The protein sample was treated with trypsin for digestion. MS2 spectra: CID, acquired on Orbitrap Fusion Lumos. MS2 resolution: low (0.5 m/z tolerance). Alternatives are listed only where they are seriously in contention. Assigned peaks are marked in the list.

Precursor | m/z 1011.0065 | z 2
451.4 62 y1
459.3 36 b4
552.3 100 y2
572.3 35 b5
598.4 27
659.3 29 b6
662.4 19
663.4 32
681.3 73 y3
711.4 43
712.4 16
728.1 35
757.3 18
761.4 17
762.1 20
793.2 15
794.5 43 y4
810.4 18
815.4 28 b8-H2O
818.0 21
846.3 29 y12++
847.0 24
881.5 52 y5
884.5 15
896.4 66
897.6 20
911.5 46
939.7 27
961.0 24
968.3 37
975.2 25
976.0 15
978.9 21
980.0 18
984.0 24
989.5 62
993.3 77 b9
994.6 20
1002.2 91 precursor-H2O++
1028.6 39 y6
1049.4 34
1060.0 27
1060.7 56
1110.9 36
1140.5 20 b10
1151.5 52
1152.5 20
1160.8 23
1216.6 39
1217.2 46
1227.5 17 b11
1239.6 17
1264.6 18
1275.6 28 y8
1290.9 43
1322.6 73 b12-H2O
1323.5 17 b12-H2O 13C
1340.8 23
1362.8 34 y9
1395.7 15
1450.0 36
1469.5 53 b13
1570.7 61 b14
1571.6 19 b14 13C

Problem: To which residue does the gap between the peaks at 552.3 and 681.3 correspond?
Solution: That is a gap of 129.0, so it matches glutamate (E) (residue mass 129.0).

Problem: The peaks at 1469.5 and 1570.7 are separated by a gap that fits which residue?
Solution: Difference 101.2, in line with threonine (T) (residue mass 101.0).

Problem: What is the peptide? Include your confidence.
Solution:
- [Acetyl]-SSLEISSSC[Carbamidomethyl]FSLETK[TMTpro] (99%)

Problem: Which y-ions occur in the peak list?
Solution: y1, y2, y3, y4, y5, y6, y8, y9 and y12.

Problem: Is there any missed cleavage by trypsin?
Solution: Zero missed sites.

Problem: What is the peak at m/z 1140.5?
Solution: The ion b10 gives the peak at m/z 1140.5; it corresponds to the first 10 residues (SSLEISSSCF), charge 1+.

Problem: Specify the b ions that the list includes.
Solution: b4, b5, b6, b9, b10, b11, b13 and b14.